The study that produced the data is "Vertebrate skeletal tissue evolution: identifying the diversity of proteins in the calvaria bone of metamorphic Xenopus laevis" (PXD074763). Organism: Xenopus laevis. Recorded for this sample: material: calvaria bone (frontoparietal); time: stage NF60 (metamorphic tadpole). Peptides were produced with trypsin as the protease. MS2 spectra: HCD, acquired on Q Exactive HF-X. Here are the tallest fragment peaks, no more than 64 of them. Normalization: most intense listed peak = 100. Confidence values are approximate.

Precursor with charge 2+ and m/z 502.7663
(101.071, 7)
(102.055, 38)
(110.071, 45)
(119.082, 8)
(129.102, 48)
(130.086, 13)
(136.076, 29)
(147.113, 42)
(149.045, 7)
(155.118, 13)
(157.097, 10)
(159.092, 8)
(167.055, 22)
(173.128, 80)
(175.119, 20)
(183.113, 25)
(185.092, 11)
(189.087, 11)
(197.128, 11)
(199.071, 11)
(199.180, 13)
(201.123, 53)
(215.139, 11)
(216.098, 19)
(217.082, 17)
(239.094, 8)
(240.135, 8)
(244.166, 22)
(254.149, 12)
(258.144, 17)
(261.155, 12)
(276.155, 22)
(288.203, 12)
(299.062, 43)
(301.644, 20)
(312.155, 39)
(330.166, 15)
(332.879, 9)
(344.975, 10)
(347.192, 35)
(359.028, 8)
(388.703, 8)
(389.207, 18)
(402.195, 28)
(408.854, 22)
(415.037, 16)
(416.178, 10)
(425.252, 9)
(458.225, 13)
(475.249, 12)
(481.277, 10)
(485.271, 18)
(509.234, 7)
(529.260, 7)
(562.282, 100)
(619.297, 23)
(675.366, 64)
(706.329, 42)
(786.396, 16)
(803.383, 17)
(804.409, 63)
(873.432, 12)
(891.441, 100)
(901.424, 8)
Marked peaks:
mz,ion
562.28,y5
891.44,y8
173.13,a2
675.37,y6
804.41,y7
201.12,b2
129.10,y1-H2O
147.11,y1
312.16,b3-H2O
102.06,imm. E
347.19,y3
183.11,b2-H2O
276.16,y2
216.10,int(SQ)
217.08,int(SE)
258.14,y2-H2O
786.40,y7-H2O
330.17,b3
130.09,y1-NH3
458.23,y4-NH3
475.25,y4
873.43,y8-H2O
199.07,int(SE-H2O)
189.09,int(SE-CO)
416.18,int(SQAE)
101.07,imm. Q
First choice: LSEISQAEK
How sure: near certain, 99%
Formula: C42H73N11O17 | Matched intensity: 59% | Backbone bonds with an ion: 8 of 8 | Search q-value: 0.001 | Stretches of unproven order: none